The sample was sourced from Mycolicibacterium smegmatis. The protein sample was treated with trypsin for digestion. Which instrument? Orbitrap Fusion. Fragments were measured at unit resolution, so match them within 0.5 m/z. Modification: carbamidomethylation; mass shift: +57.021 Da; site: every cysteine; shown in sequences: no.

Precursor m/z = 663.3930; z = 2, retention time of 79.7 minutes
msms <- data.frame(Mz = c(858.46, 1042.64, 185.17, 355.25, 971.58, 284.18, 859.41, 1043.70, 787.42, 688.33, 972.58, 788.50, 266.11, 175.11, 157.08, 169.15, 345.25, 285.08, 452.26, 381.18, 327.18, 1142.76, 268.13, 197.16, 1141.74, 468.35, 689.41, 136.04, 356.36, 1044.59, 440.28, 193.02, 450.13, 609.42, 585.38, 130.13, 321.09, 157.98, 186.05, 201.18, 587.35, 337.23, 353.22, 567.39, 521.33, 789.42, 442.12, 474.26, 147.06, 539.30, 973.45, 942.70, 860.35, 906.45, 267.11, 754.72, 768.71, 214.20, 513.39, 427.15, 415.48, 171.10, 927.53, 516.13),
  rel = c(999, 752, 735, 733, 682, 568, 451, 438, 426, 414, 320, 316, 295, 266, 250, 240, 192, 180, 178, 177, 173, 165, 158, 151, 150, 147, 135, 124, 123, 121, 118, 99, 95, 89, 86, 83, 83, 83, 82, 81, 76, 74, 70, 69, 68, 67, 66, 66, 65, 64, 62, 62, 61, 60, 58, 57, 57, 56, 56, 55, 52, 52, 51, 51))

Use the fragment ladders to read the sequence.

Neutral precursor mass: 1324.771 Da, from m/z 663.3930 at charge 2+.

From the C-terminus, the y series, with water plus one proton (19.018) as its origin:
y1 175.11: +156.09 = R
y3 345.25: +170.14 = a gap that may be A + V, or G + L/I (this step gives no order)
y4 474.26: +129.01 = E
y5 587.35: +113.09 = L/I
y6 688.33: +100.98 = T
y7 787.42: +99.09 = V
y8 858.46: +71.04 = A
y9 971.58: +113.12 = L/I
y10 1042.64: +71.06 = A
y11 1141.74: +99.10 = V
From the final y ion to the full peptide (MH+): 184.04 = a gap that may be A + L/I, or P + S (this step gives no order)

b series, N-terminal end first, starting from the mass of a proton (1.007):
b2 185.17: +184.16 = a gap that may be A + L/I, or P + S (this step gives no order)
b3 284.18: +99.01 = V
b4 355.25: +71.07 = A
b5 468.35: +113.10 = L/I
b6 539.30: +70.95 = A

Result: [184.16 Da]VALAVTLE[170.14 Da]R, incomplete where a mass is shown. I and L are not distinguished.

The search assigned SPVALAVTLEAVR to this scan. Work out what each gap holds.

SP weighs 184.085, for the gap of 184.16.
AV weighs 170.106, for the gap of 170.14.
Whole peptide: calculated 1324.771 Da, measured 1324.771.

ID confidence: 99%
Fragment annotation:
| m/z | ion |
|---|---|
| 157.08 | a2 or y1-18 |
| 175.11 | y1 |
| 185.17 | b2 |
| 266.11 | b3-18 |
| 284.18 | b3 |
| 327.18 | a4 |
| 337.23 | b4-18 |
| 345.25 | y3 |
| 355.25 | b4 |
| 356.36 | b4 iso1 |
| 440.28 | a5 |
| 468.35 | b5 |
| 474.26 | y4 |
| 521.33 | b6-18 |
| 539.30 | b6 |
| 587.35 | y5 |
| 688.33 | y6 |
| 689.41 | y6 iso1 |
| 787.42 | y7 |
| 858.46 | y8 |
| 859.41 | y8 iso1 |
| 971.58 | y9 |
| 972.58 | y9 iso1 |
| 1042.64 | y10 |
| 1043.70 | y10 iso1 |
| 1141.74 | y11 |